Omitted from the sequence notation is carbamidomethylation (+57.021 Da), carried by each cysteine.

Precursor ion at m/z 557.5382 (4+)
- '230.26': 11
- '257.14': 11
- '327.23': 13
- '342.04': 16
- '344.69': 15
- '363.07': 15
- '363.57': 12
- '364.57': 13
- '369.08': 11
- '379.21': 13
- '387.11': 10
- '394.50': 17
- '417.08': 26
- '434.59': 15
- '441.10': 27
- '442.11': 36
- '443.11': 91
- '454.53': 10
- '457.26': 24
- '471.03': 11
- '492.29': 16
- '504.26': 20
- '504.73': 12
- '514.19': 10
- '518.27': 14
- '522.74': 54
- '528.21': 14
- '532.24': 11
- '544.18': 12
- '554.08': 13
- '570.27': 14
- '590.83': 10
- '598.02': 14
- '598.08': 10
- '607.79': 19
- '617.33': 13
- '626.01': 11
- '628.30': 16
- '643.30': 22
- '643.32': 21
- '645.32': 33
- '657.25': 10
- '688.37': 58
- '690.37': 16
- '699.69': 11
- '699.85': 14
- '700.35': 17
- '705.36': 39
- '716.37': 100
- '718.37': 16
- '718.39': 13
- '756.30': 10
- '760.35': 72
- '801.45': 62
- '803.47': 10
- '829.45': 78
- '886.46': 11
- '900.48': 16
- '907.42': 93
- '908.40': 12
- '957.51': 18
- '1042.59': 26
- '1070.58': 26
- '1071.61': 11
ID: LADRPYIIAGLHFDQEVNR
Match confidence: 99%
Mods: none
Error: -13.8 ppm
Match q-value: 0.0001
Order not shown by the fragments: A2-R4, P5-Y6, Q15-R19
Fragment assignments:
* 379.21 = internal-AGLH
* 522.74 = y8(2+)
* 532.24 = internal-DRPY
* 570.27 = y9-H2O(2+)
* 607.79 = y10(2+)
* 628.30 = y5-NH3
* 643.32 = y11(2+)
* 645.32 = y5
* 688.37 = a6
* 699.85 = y12(2+)
* 700.35 = y12(2+) M+1
* 705.36 = y18(3+)
* 716.37 = b6
* 760.35 = y6
* 801.45 = a7
* 829.45 = b7
* 886.46 = y15(2+)
* 907.42 = y7
* 1042.59 = a10
* 1070.58 = b10

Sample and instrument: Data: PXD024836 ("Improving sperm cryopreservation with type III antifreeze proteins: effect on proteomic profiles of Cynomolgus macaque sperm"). The digest was prepared with trypsin. Tandem mass spectra were obtained on timsTOF Pro.